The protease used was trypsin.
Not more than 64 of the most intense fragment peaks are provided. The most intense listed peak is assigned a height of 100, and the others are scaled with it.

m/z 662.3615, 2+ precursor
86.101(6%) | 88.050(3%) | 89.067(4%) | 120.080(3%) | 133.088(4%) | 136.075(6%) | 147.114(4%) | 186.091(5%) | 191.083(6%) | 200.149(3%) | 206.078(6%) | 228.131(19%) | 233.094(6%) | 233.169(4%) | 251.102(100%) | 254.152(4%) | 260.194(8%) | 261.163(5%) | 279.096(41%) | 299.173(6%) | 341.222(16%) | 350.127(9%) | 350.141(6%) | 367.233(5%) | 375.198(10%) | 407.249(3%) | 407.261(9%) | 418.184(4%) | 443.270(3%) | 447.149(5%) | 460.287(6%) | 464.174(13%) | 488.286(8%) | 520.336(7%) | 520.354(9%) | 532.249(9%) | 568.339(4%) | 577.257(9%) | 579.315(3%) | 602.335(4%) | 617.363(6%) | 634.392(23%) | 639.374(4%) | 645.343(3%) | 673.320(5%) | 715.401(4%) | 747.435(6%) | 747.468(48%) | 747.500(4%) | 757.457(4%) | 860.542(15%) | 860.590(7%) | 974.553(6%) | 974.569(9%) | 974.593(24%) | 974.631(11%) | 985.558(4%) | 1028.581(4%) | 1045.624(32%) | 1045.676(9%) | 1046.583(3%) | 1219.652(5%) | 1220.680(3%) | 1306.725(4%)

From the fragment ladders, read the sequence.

Charge 2+ and m/z 662.3615 put the neutral mass of the precursor at 1322.708 Da.

With water plus a proton (19.018) as the starting point, the y ladder from the C-terminus reads:
y1 147.114: +128.096 = K
y2 260.194: +113.080 = L/I
y3 407.261: +147.067 = F
y4 520.354: +113.093 = L/I
y5 634.392: +114.038 = N
y6 747.468: +113.076 = L/I
y7 860.542: +113.074 = L/I
y8 974.593: +114.051 = N
y9 1045.624: +71.031 = A
Mass difference, last y ion to MH+: 278.09 = a gap, perhaps D + Y, or F + M, or M + M(+15.99)

b series | from N-terminus | start H+ (1.007):
b2 279.096: +278.089 = a gap, perhaps D + Y, or M + M(+15.99)
b3 350.141: +71.045 = A
b4 464.174: +114.033 = N
b5 577.257: +113.083 = L/I

Combined: [278.089]ANLLNLFLK. These steps give only the mass of each gap. Mass does not tell L from I, so L stands for either.

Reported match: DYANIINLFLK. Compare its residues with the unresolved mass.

DY weighs 278.090, for the gap of 278.089.
Calculated mass 1322.723 Da; observed 1322.708 Da.

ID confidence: very high
Annotated peaks: y(1) at 147.114; y(2) at 260.194; y(3) at 407.261; y(4) at 520.354; y(5) at 634.392; y(6) at 747.468; y(7) at 860.542; y(8) at 974.593; y(9) at 1045.624; b(2) at 279.096; b(3) at 350.141; b(4) at 464.174; b(5) at 577.257; y(5)-NH3 at 617.363; b(4)-NH3 at 447.149; b(6)-NH3 at 673.320; a(2) at 251.102; NI internal at 228.131; NLF internal at 375.198; INLF internal at 488.286; F immonium at 120.080; Y immonium at 136.075